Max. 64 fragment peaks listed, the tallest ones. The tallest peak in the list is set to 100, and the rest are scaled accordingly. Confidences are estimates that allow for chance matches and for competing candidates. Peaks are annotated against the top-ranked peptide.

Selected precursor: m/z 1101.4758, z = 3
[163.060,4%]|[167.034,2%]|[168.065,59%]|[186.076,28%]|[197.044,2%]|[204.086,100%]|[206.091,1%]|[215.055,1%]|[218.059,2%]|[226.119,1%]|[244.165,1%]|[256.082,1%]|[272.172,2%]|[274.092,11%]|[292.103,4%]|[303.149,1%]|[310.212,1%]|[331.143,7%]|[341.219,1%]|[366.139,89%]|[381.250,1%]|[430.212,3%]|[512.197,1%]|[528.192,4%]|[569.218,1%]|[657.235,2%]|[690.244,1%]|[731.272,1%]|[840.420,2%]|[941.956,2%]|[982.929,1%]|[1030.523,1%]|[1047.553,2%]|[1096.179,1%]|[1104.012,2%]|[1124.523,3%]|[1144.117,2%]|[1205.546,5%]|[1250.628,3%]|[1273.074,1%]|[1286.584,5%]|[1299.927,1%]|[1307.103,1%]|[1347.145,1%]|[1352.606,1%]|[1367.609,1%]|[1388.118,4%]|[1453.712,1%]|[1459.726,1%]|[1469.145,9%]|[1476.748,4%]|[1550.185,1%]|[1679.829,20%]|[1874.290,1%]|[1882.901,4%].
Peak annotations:
1047.553: y9
218.059: b2 +C(cam)G
331.143: b3 +L
430.212: b4 +V
1030.523: y9-NH3
303.149: a3
168.065: HexNAc-2H2O
186.076: HexNAc-H2O
204.086: HexNAc
366.139: HexHexNAc
528.192: Hex2HexNAc
840.420: Y1(2+)
941.956: Y2(2+)
1104.012: Y4(2+)
1476.748: Y0
1679.829: Y1
1882.901: Y2
310.212: int(LVP)
381.250: int(PVLA)
Sequence: C(cam)GLVPVLAENYNK carrying about 1826 Da of N-glycan of unsettled composition
Confidence: probable, 90%
Close rivals: none close
Observed mass: 3301.406 Da

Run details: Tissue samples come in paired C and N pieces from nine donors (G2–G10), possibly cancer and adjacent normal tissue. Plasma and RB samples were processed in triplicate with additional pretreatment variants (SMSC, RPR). The peptides result from digestion with trypsin. Ions fragmented via HCD.